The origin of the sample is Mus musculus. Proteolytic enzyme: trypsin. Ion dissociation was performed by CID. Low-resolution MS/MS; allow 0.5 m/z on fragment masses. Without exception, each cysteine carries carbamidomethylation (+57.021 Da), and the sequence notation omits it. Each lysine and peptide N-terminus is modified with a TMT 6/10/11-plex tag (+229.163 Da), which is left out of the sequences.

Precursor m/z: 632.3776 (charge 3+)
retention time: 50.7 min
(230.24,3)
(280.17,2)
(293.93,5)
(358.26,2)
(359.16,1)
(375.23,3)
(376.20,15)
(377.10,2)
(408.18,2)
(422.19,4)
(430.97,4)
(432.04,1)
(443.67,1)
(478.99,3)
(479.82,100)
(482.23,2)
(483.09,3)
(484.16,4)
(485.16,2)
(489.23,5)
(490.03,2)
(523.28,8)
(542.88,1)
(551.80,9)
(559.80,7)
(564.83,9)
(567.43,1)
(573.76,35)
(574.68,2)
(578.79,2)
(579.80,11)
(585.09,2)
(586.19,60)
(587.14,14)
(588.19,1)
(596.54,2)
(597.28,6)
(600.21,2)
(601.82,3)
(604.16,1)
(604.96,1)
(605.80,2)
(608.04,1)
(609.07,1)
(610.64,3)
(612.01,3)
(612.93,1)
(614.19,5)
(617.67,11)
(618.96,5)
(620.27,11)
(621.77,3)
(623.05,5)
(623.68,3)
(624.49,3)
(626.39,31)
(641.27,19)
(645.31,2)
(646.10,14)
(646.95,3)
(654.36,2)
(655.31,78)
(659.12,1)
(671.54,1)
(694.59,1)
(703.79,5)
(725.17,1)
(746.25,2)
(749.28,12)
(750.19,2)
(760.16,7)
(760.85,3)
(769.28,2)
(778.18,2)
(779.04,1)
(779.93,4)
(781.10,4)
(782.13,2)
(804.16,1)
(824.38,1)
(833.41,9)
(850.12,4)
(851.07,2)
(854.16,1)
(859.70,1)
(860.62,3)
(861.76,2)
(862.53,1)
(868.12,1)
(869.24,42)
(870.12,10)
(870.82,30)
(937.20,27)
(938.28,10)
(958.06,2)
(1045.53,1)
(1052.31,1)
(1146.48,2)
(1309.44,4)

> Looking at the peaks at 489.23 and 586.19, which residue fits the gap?
For a gap of 96.96, the match is proline (P), with residue mass 97.05.

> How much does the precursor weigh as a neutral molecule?
1894.111 Da, i.e. (m/z − 1.00728) × 3.

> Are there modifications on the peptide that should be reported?
No, nothing to report.

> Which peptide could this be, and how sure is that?
- KQQDSTYPIK (0.99)

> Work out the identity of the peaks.
376.20 is y1 | 489.23 is y2 | 586.19 is y3 | 749.28 is y4 | 375.23 is y4^2 | 937.20 is y6 | 422.19 is b3^2 | 479.82 is b4^2 | 523.28 is b5^2 | 573.76 is b6^2 | 1309.44 is b7 | 703.79 is b8^2 | 760.16 is b9^2 | 833.41 is y5-NH3 | 564.83 is b6-H2O^2 | 655.31 is b7^2 or y9^2 | 626.39 is prec-H2O^3 | 377.10 is y1 iso1 | 490.03 is y2 iso1 | 750.19 is y4 iso1 | 938.28 is y6 iso1

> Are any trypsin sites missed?
1: after K1.

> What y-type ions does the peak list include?
y1, y2, y3, y4 and y6.

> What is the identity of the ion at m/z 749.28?
m/z 749.28 is assigned as y4, that is, the last 4 residues (YPIK), charge 1+.